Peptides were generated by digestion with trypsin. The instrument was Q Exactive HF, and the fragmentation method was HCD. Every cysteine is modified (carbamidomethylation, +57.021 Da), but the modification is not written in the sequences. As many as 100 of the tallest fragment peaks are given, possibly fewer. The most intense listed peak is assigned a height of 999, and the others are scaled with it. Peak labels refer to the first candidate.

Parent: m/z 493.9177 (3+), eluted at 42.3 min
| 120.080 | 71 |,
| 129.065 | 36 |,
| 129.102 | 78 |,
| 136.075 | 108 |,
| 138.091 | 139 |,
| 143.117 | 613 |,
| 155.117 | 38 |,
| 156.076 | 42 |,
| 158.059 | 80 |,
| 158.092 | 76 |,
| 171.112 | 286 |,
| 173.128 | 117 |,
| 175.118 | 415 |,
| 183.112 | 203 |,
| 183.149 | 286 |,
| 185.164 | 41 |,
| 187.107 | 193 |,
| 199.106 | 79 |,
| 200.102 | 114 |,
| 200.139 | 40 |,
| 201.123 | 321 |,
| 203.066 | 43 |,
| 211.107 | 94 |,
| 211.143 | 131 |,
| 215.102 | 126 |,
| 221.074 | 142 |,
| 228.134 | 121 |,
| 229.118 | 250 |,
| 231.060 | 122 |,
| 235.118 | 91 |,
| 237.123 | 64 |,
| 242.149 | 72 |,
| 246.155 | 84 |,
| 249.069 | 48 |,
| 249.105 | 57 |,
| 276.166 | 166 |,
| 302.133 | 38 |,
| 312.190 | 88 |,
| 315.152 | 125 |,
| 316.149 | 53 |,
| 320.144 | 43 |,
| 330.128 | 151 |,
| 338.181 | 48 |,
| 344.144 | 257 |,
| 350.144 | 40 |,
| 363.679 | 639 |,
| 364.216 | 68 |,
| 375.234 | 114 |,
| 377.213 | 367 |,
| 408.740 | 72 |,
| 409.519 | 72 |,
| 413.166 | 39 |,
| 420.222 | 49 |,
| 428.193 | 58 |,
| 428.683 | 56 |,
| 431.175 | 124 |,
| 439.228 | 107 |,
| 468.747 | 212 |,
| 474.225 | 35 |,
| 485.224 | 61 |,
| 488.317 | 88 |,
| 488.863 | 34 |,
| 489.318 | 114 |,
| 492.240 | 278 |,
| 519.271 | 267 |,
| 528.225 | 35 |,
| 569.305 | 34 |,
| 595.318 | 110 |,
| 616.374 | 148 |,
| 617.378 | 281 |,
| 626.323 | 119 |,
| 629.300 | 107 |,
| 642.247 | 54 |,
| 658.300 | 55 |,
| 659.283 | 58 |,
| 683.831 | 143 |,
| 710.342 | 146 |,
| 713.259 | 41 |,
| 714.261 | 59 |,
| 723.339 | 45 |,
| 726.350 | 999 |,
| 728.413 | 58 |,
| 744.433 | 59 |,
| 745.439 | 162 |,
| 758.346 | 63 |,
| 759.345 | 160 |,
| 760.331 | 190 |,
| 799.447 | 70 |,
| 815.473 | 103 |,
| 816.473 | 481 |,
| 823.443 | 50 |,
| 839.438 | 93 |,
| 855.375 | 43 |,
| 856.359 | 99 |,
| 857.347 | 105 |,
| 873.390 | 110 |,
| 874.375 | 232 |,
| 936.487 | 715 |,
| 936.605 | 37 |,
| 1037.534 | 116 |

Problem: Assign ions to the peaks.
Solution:
175.118	y1
276.166	y2
377.213	y3
492.240	y4
629.300	y5
315.152	y5^2
726.350	y6
363.679	y6^2
839.438	y7
420.222	y7^2
936.487	y8
468.747	y8^2
1037.534	y9
519.271	y9^2
626.323	y11^2
683.831	y12^2
229.118	b2
344.144	b3
158.092	y1-17
474.225	y4-18
211.107	b2-18
201.123	a2
316.149	a3
171.112	int TP-28
183.149	int PI-28
187.107	int DV-28
199.106	int TP
203.066	int DD-28
211.143	int PI
215.102	int DV
231.060	int DD
235.118	int PH
312.190	int TPI
330.128	int DDV
350.144	int PHD
431.175	int DDVT

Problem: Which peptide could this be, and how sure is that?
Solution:
- IDDVTPIPHDTTR, probability 99%

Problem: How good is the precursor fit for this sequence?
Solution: Taking 493.9195 as the calculated m/z, the error equals -3.5 ppm.